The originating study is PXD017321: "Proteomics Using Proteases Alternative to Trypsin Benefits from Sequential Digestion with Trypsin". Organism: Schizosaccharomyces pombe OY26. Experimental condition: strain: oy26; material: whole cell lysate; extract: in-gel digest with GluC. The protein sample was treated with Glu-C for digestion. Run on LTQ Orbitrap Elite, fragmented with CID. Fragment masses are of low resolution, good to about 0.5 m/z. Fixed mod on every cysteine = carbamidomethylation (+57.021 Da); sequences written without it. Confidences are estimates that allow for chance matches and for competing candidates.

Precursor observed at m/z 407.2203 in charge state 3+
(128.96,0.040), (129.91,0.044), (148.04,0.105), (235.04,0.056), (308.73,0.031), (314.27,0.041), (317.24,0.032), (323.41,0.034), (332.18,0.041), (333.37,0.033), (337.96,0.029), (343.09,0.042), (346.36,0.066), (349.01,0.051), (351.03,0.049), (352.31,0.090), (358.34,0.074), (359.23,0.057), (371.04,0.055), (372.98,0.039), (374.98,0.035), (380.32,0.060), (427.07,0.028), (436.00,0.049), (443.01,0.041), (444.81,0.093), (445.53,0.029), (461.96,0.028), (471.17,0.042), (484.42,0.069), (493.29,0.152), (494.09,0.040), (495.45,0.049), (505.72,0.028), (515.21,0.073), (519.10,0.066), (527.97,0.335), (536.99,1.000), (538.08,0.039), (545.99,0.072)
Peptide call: RVMKGKTSPSE
Confidence in the match: secure, 99%
Cleavages seen: 4 of 10; Measured neutral mass: 1218.639 Da; Stretches of unproven order: R1-K4, G5-S8
Interpreted peaks: 148.04 [y_1], 235.04 [y_2], 332.18 [y_3], 352.31 [b_10-H2O^3], 444.81 [b_8^2], 493.29 [b_9^2], 515.21 [b_4], 527.97 [b_10-H2O^2], 536.99 [b_10^2]